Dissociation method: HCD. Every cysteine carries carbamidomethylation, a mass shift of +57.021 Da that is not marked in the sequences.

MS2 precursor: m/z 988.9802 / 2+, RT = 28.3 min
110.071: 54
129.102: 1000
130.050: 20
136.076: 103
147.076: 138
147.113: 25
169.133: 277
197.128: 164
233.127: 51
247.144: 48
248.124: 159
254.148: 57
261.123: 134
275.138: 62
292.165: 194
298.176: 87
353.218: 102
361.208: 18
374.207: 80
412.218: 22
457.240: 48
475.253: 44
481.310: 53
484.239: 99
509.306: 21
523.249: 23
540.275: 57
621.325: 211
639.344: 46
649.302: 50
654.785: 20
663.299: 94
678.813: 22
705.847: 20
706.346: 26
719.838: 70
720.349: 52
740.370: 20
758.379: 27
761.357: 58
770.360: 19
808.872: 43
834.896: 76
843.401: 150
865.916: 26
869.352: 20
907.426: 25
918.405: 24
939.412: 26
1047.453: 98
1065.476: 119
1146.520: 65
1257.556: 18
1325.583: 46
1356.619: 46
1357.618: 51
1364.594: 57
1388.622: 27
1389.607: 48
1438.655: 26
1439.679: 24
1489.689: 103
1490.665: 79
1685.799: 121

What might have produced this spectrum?
- YKPVTNQVECHPYLTQ | 99%

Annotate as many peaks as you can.
110.071 H immonium, 130.050 y1-17, 136.076 Y immonium, 147.076 y1, 248.124 y2, 275.138 b2-17, 292.165 b2, 298.176 internal PVT, 361.208 y3, 374.207 internal PYL, 412.218 internal PVTN, 457.240 b8-17(2+), 475.253 internal PYLT, 540.275 internal PVTNQ, 621.325 y5, 639.344 internal PVTNQV, 678.813 b11(2+), 740.370 y6-18, 758.379 y6, 808.872 b13(2+), 834.896 y14-17(2+), 843.401 y14(2+), 907.426 b15-17(2+), 918.405 y7, 1047.453 y8, 1146.520 y9, 1257.556 y10-17, 1356.619 b11, 1357.618 b11 isotope, 1388.622 y11, 1489.689 y12, 1685.799 y14

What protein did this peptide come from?
Aldo-keto reductase family 1 member B10 (AKR1B10, O60218), residues 178 to 193 (other genes whose proteins hold it: 1).